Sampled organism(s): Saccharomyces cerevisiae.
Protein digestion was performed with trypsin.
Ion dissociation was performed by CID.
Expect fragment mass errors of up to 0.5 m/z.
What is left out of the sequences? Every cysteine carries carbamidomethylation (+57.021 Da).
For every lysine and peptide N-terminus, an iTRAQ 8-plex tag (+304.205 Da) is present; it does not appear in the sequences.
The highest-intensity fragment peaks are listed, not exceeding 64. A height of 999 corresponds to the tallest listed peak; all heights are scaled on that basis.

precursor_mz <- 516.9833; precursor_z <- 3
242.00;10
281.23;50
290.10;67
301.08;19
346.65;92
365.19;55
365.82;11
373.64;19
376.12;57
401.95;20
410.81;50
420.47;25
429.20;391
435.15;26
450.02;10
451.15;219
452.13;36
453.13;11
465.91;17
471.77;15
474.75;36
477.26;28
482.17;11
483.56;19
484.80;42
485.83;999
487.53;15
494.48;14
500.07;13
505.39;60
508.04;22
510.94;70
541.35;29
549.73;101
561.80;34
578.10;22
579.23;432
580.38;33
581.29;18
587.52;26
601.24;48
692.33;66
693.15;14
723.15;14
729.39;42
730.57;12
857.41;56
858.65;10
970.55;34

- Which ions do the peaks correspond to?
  [(290.10, "y2++"), (346.65, "y3++"), (365.19, "b4++"), (376.12, "b1+"), (410.81, "y4++"), (429.20, "b5++"), (451.15, "y1+"), (452.13, "y1+ isotope"), (474.75, "y5++"), (485.83, "b6++"), (549.73, "b7++"), (579.23, "y2+"), (580.38, "y2+ isotope"), (587.52, "y7++"), (601.24, "b3+"), (692.33, "y3+"), (693.15, "y3+ isotope"), (729.39, "b4+"), (730.57, "b4+ isotope"), (857.41, "b5+"), (970.55, "b6+")]

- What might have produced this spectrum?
  * APQQQLQK	near certain

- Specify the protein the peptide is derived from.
  Small ribosomal subunit protein mS46 (RSM28, Q03430), residues 183 to 190.

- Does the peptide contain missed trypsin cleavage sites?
  The peptide contains none.

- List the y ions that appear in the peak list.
  y1, y2, y3, y4, y5 and y7.